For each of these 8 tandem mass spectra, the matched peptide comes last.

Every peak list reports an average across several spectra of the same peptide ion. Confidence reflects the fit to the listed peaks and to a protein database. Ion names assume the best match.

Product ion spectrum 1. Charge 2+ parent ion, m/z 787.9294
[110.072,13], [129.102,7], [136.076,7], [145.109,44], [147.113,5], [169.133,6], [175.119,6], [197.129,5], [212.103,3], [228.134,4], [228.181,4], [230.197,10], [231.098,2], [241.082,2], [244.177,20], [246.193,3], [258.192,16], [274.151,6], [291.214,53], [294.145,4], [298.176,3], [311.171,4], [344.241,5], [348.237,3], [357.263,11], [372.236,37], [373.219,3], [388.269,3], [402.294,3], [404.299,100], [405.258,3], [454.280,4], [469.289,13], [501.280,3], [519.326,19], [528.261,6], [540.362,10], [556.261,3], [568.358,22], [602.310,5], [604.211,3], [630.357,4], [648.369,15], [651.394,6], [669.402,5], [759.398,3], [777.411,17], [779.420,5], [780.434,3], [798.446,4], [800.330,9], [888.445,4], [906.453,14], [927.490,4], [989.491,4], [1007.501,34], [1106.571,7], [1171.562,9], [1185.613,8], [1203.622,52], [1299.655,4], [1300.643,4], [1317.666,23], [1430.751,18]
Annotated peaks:
291.214 → y_1 +K(itraq4)
404.299 → y_2 +L
519.326 → y_3 +D
648.369 → y_4 +E
777.411 → y_5 +E
906.453 → y_6 +E
1007.501 → y_7 +T
1106.571 → y_8 +V
1203.622 → y_9 +P
602.310 → y_9^2+
1317.666 → y_10 +N
258.192 → b_1 +(itraq4)-L
372.236 → b_2 +N
469.289 → b_3 +P
568.358 → b_4 +V
669.402 → b_5 +T
798.446 → b_6 +E
927.490 → b_7 +E
1171.562 → b_9 +ED
630.357 → y_4-H2O
759.398 → y_5-H2O
888.445 → y_6-H2O
989.491 → y_7-H2O
1185.613 → y_9-H2O
1299.655 → y_10-H2O
1300.643 → y_10-NH3
651.394 → b_5-H2O
780.434 → b_6-H2O
230.197 → a_1
344.241 → a_2
540.362 → a_4
779.420 → prec-NH3^2+
169.133 → internal PV-CO
197.129 → internal PV
212.103 → internal NP
231.098 → internal TE
298.176 → internal PVT
311.171 → internal NPV
556.261 → internal PVTEE
145.109 → intact tag
Proposed sequence: (itraq4)-LNPVTEEEDLK(itraq4)
Match confidence: 99%
Cleavages seen: 10 of 10

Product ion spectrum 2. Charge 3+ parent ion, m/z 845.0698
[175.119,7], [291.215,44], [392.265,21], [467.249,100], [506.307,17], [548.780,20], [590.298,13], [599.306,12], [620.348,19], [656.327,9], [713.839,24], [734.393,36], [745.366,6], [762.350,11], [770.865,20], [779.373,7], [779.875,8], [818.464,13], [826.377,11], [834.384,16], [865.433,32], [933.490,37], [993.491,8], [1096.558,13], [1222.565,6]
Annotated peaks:
291.215 → y_1 +K(itraq4)
392.265 → y_2 +T
506.307 → y_3 +N
620.348 → y_4 +N
734.393 → y_5 +N
865.433 → y_6 +M
993.491 → y_7 +Q
1222.565 → y_9 +DN
818.464 → b_5
933.490 → b_6 +D
467.249 → b_6^2+
1096.558 → b_7 +Y
548.780 → b_7^2+
599.306 → b_8^2+ +T
656.327 → b_9^2+ +N
713.839 → b_10^2+ +D
770.865 → b_11^2+ +N
590.298 → b_8-H2O^2+
762.350 → b_11-NH3^2+
826.377 → b_12-NH3^2+
Proposed sequence: (itraq4)-K(itraq4)ESANDYTNDNQMNNNTK(itraq4)
Match confidence: 99%
Cleavages seen: 13 of 17

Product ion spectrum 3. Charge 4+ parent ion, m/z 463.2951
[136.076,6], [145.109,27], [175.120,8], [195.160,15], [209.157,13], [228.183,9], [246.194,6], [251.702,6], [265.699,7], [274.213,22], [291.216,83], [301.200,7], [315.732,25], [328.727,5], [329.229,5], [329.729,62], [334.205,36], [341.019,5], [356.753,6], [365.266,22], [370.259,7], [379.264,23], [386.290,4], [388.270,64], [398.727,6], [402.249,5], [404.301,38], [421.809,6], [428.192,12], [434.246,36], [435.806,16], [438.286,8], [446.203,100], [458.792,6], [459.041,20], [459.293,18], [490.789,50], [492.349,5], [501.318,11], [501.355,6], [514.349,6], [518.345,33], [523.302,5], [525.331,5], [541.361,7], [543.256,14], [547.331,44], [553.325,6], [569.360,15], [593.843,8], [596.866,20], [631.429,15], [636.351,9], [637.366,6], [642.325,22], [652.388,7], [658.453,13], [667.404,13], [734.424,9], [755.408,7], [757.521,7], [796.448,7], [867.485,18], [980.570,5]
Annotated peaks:
175.120 → y_1 +R
667.404 → y_4 +GYK(itraq4)
334.205 → y_4^2+
796.448 → y_5 +E
398.727 → y_5^2+
867.485 → y_6 +A
434.246 → y_6^2+
980.570 → y_7 +I
490.789 → y_7^2+
547.331 → y_8^2+ +L
596.866 → y_9^2+ +V
209.157 → b_1^2+ +(itraq4)-K(itraq4)
265.699 → b_2^2+ +L
658.453 → b_3 +Q
329.729 → b_3^2+
757.521 → b_4 +V
379.264 → b_4^2+
435.806 → b_5^2+ +L
492.349 → b_6^2+ +I
652.388 → y_10-NH3^2+
370.259 → b_4-H2O^2+
458.792 → prec-H2O^4+
459.041 → prec-NH3^4+
136.076 → Imm-Y
145.109 → intact tag
459.293 → prec-NH3^4+ iso1
Proposed sequence: (itraq4)-K(itraq4)LQVLIAEGYK(itraq4)R
Match confidence: 99%
Cleavages seen: 9 of 11
Organism: Plasmodium falciparum

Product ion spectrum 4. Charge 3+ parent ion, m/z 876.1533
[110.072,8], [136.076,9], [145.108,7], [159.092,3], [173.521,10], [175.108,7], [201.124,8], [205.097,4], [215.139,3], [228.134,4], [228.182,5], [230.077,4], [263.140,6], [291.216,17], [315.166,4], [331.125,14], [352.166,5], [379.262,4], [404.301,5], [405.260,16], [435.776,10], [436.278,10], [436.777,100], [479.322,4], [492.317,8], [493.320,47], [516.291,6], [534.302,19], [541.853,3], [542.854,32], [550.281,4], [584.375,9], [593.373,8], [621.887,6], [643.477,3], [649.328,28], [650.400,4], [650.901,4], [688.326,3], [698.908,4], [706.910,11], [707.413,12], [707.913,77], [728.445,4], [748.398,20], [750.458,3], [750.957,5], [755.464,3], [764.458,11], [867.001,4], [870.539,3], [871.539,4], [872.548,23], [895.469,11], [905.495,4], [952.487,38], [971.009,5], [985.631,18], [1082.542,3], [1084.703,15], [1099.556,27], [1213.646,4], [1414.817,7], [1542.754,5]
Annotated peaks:
291.216 → y_1 +K(itraq4)
405.260 → y_2 +N
534.302 → y_3 +E
649.328 → y_4 +D
748.398 → y_5 +V
895.469 → y_6 +F
952.487 → y_7 +G
1099.556 → y_8 +F
550.281 → y_8^2+
1542.754 → y_13
643.477 → b_3 +(itraq4)-LK(itraq4)L
379.262 → b_4^2+ +N
872.548 → b_5 +D
436.777 → b_5^2+
985.631 → b_6 +I
493.320 → b_6^2+
1084.703 → b_7 +V
542.854 → b_7^2+
593.373 → b_8^2+ +T
621.887 → b_9^2+ +G
650.400 → b_10^2+ +G
1414.817 → b_11 +D
707.913 → b_11^2+
764.458 → b_12^2+ +I
516.291 → y_3-H2O
584.375 → b_8-H2O^2+
698.908 → b_11-H2O^2+
201.124 → internal VT
205.097 → internal FG
228.134 → internal LN
230.077 → internal ND
315.166 → internal VTGG
331.125 → internal TGGD
352.166 → internal FGF
145.108 → intact tag
650.901 → b_10^2+ iso1
Proposed sequence: (itraq4)-LK(itraq4)LNDIVTGGDIFGFVDENK(itraq4)
Match confidence: 99%
Cleavages seen: 17 of 19
Organism: Plasmodium falciparum

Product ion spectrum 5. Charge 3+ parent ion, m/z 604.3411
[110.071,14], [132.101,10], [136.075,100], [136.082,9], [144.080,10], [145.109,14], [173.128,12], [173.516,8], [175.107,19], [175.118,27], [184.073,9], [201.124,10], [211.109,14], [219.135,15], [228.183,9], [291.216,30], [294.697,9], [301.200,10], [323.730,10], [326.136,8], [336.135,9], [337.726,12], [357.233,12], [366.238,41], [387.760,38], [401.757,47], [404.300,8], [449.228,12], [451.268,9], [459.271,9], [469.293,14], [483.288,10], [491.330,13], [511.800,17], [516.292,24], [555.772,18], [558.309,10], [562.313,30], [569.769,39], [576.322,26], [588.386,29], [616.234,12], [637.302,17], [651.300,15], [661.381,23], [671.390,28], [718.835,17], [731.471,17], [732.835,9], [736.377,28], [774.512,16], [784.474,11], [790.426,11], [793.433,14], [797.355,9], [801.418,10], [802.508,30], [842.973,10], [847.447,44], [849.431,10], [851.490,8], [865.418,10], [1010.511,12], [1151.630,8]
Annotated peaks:
175.118 → y_1 +R
337.726 → b_4^2+
731.471 → b_5 +G
366.238 → b_5^2+
802.508 → b_6 +A
401.757 → b_6^2+
483.288 → b_7^2+ +Y
511.800 → b_8^2+ +G
1151.630 → b_9 +E
576.322 → b_9^2+
357.233 → b_5-H2O^2+
774.512 → a_6
136.075 → Imm-Y
145.109 → intact tag
Proposed sequence: (itraq4)-K(itraq4)LGSGAYGEVLLC(cam)R
Match confidence: 99%
Cleavages seen: 7 of 13
Organism: Plasmodium falciparum

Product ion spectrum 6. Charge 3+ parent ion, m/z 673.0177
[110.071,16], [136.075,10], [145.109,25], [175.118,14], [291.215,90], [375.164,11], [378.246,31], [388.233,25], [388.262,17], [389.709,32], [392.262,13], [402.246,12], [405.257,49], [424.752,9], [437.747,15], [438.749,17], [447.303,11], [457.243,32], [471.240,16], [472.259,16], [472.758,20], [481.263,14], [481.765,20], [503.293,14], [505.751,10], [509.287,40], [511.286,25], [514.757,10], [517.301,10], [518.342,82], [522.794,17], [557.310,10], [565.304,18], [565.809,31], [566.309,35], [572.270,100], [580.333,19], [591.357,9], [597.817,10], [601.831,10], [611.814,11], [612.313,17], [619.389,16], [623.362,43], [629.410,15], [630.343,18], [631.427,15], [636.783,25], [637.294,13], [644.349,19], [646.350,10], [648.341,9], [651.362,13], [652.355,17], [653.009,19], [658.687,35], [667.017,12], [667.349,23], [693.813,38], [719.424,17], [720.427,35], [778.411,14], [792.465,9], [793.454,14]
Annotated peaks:
291.215 → y_1 +K(itraq4)
405.257 → y_2 +N
518.342 → y_3 +L
631.427 → y_4 +I
778.411 → b_4
389.709 → b_4^2+
471.240 → b_5^2+ +Y
514.757 → b_6^2+ +S
572.270 → b_7^2+ +D
693.813 → b_9^2+ +EN
388.233 → y_2-NH3
505.751 → b_6-H2O^2+
667.017 → prec-H2O^3+
136.075 → Imm-Y
145.109 → intact tag
667.349 → prec-H2O^3+ iso1
Proposed sequence: (itraq4)-K(itraq4)SC(cam)NYSDENILNK(itraq4)
Match confidence: 99%
Cleavages seen: 8 of 12

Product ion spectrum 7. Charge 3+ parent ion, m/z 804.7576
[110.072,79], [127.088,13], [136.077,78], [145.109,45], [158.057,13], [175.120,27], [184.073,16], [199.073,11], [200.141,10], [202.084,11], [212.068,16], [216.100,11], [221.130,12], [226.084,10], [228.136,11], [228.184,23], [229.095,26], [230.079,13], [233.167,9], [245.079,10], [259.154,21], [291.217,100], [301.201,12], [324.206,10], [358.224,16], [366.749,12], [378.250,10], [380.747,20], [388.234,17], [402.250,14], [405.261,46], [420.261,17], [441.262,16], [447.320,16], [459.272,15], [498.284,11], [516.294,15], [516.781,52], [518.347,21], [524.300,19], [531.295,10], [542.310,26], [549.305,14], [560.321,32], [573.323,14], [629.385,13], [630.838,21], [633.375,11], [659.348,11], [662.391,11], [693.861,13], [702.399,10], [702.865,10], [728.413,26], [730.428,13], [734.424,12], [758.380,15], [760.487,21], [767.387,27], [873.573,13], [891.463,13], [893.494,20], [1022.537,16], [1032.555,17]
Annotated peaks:
175.120 → y_1 +R
402.250 → y_3 +NL
516.294 → y_4 +N
629.385 → y_5 +L
730.428 → y_6 +T
893.494 → y_7 +Y
1022.537 → y_8 +E
324.206 → b_3^2+ +(itraq4)-K(itraq4)ET
760.487 → b_4 +L
380.747 → b_4^2+
873.573 → b_5 +I
498.284 → y_4-H2O
110.072 → Imm-H
136.077 → Imm-Y
145.109 → intact tag
Proposed sequence: (itraq4)-K(itraq4)ETLIYC(cam)GHEYTLNNLR
Match confidence: 99%
Cleavages seen: 10 of 16

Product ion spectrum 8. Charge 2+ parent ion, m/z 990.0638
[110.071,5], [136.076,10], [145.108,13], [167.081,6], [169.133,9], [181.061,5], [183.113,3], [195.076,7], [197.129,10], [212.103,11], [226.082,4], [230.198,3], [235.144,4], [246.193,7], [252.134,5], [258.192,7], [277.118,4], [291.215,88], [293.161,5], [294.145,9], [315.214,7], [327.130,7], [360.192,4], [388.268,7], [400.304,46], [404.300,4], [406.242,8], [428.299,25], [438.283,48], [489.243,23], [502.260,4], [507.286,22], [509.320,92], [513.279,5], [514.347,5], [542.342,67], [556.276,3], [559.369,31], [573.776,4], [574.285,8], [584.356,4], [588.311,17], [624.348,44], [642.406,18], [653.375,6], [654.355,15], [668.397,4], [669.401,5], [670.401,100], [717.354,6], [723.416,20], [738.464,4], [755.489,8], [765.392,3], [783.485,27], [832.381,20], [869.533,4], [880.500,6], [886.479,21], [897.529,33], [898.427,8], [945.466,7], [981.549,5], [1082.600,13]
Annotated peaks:
291.215 → y_1 +K(itraq4)
438.283 → y_2 +F
509.320 → y_3 +A
624.348 → y_4 +D
723.416 → y_5 +V
886.479 → y_6 +Y
1082.600 → y_8 +PV
258.192 → b_1 +(itraq4)-L
315.214 → b_2 +G
428.299 → b_3 +I
542.342 → b_4 +N
670.401 → b_5 +Q
783.485 → b_6 +I
897.529 → b_7 +N
653.375 → b_5-NH3
880.500 → b_7-NH3
230.198 → a_1
400.304 → a_3
514.347 → a_4
642.406 → a_5
755.489 → a_6
869.533 → a_7
981.549 → prec-NH3^2+
169.133 → internal PV-CO
197.129 → internal PV
212.103 → internal NP
360.192 → internal PVY
574.285 → internal PVYVD
136.076 → Imm-Y
145.108 → intact tag
Proposed sequence: (itraq4)-LGINQINPVYVDAFK(itraq4)
Match confidence: 99%
Cleavages seen: 13 of 14

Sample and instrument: Sample species: Plasmodium falciparum. How were the ions fragmented? By HCD.